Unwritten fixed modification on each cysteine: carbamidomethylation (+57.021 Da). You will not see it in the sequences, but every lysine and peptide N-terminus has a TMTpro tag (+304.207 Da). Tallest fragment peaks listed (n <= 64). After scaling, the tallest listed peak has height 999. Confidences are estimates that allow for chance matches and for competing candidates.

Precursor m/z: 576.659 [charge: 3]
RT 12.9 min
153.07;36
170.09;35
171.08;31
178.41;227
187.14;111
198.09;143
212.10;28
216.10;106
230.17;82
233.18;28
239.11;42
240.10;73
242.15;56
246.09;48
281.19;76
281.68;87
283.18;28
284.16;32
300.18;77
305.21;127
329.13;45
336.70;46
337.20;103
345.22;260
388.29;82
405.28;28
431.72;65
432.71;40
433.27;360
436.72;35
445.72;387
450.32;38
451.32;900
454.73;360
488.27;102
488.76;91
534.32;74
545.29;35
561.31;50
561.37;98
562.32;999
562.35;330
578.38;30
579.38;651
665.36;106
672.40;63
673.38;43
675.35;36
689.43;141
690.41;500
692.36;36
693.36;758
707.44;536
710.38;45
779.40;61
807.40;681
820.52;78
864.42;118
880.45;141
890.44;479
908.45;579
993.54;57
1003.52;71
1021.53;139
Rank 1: QEMNTLQQK (0.99)
Modifications: only the fixed ones
Elemental formula: C61[13C]14H128N16[15N]4O23S
Monoisotopic mass: 1726.9533 Da
Matched intensity: 74%
Bond coverage: 8 of 8
Protein match: Structural maintenance of chromosomes protein 1A (SMC1A, Q14683)
Precursor neutral mass: 1726.955 Da
Order not fixed by the main ion series: none
Marked peaks:
- 198.09: internal NT-18
- 216.10: internal NT
- 242.15: internal LQ
- 246.09: internal MN
- 281.68: y(2)-17(2+)
- 305.21: intact tag
- 405.28: a(1)
- 433.27: b(1)
- 451.32: y(1)
- 534.32: a(2)
- 545.29: b(2)-17
- 561.37: y(2)-18
- 562.32: b(2)
- 562.35: y(2)-17
- 579.38: y(2)
- 665.36: a(3)
- 675.35: b(3)-18
- 689.43: y(3)-18
- 690.41: y(3)-17
- 693.36: b(3)
- 707.44: y(3)
- 779.40: a(4)
- 807.40: b(4)
- 820.52: y(4)
- 880.45: a(5)
- 890.44: b(5)-18
- 908.45: b(5)
- 993.54: a(6)
- 1003.52: b(6)-18
- 1021.53: b(6)

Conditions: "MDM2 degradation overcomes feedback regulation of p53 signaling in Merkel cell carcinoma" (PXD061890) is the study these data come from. The sample was sourced from Homo sapiens. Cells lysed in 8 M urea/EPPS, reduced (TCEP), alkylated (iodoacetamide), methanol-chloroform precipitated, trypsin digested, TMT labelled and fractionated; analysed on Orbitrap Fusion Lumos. The sample was digested using trypsin. Setup: Orbitrap Fusion Lumos, HCD.